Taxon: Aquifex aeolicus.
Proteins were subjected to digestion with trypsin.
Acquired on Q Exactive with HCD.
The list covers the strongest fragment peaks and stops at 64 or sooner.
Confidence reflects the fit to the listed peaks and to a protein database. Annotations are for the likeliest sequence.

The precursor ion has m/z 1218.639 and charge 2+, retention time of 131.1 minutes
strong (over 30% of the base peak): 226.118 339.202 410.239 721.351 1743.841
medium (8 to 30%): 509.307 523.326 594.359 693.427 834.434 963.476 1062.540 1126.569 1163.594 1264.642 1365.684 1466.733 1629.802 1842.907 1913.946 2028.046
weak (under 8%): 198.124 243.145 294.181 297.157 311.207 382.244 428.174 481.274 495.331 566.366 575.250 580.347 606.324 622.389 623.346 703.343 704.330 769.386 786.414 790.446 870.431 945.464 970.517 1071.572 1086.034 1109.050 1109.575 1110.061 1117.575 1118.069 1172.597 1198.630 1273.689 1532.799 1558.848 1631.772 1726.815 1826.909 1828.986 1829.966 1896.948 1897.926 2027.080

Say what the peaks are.
y2 +FK: 294.181
y6: 721.351
y7 +L: 834.434
y8 +E: 963.476
y9 +V: 1062.540
y10 +T: 1163.594
y11 +T: 1264.642
y12 +T: 1365.684
y13 +T: 1466.733
y14 +Y: 1629.802
y15 +N: 1743.841
y16 +V: 1842.907
y17 +A: 1913.946
y20(2+) +PQI: 1126.569
b4: 410.239
b5 +I: 523.326
b6 +A: 594.359
b7 +V: 693.427
b10 +NYT: 1071.572
y6-18: 703.343
y6-17: 704.330
y8-18: 945.464
y15-17: 1726.815
y20-18(2+): 1117.575
y20-17(2+): 1118.069
b8-17: 790.446
a4: 382.244
a5: 495.331
a6: 566.366
internal PQ-28: 198.124
internal PQ: 226.118
internal APQ: 297.157
internal PQI: 339.202
internal PSNE: 428.174
internal PQIAV: 509.307
internal PQIAVN: 623.346

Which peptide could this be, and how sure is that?
LAPQIAVNYTTTTVELPSNEFK, probability 0.99

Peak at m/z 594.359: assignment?
The peak at m/z 594.359 belongs to b6, i.e. the first 6 residues (LAPQIA), charge 1+.

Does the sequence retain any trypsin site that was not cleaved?
No site was missed.

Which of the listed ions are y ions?
y2, y6, y7, y8, y9, y10, y11, y12, y13, y14, y15, y16, y17 and y20.